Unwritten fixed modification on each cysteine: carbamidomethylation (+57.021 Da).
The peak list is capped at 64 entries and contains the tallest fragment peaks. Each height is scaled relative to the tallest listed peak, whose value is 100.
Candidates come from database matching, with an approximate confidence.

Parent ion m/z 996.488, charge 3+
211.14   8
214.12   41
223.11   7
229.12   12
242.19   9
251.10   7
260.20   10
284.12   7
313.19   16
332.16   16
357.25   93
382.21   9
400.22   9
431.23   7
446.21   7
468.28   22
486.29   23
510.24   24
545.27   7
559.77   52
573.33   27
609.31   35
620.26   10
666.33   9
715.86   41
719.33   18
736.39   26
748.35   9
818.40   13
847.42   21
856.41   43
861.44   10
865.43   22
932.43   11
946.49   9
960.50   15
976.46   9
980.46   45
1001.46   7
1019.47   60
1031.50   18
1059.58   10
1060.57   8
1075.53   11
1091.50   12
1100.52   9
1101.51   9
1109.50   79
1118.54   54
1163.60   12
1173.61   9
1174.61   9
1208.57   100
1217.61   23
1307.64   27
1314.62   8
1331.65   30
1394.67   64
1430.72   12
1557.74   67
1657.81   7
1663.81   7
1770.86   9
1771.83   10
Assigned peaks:
m/z 260.20: y2
m/z 357.25: y3
m/z 486.29: y4
m/z 573.33: y5
m/z 736.39: y6
m/z 865.43: y7
m/z 980.46: y8
m/z 1109.50: y9
m/z 1208.57: y10
m/z 1307.64: y11
m/z 1394.67: y12
m/z 1557.74: y13
m/z 400.22: b3
m/z 856.41: b7
m/z 1019.47: b8
m/z 510.24: b8(2+)
m/z 1118.54: b9
m/z 559.77: b9(2+)
m/z 1217.61: b10
m/z 609.31: b10(2+)
m/z 1331.65: b11
m/z 666.33: b11(2+)
m/z 1430.72: b12
m/z 715.86: b12(2+)
m/z 242.19: y2-H2O
m/z 468.28: y4-H2O
m/z 847.42: y7-H2O
m/z 1091.50: y9-H2O
m/z 382.21: b3-H2O
m/z 1001.46: b8-H2O
m/z 1100.52: b9-H2O
m/z 1101.51: b9-NH3
m/z 1314.62: b11-NH3
m/z 211.14: internal PL
m/z 214.12: internal VN
m/z 223.11: internal YS-CO
m/z 229.12: internal VE
m/z 251.10: internal YS
m/z 313.19: internal VVN
m/z 620.26: internal PETEY
m/z 719.33: internal PETEYV
Peptide: [Carbamyl]-DLKPETEYVVNVYSVVEDEYSEPLK
Match confidence: 0.99
Other candidates: none close
Calculated monoisotopic mass: 2986.4335 Da; Share of listed intensity explained: 84%; Cleavages seen: 18 of 24; Source protein: Collagen alpha-1(XII) chain (COL12A1, Q99715); Location: 1443-1467; Order not fixed by the main ion series: D1-K3, P4-E7, L24-K25

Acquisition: The sample was prepared from Homo sapiens. Sample conditions: material: high-grade serous ovarian tumour tissue; clinical group: high-grade serous ovarian cancer. Protease: trypsin. How were the ions fragmented? By HCD.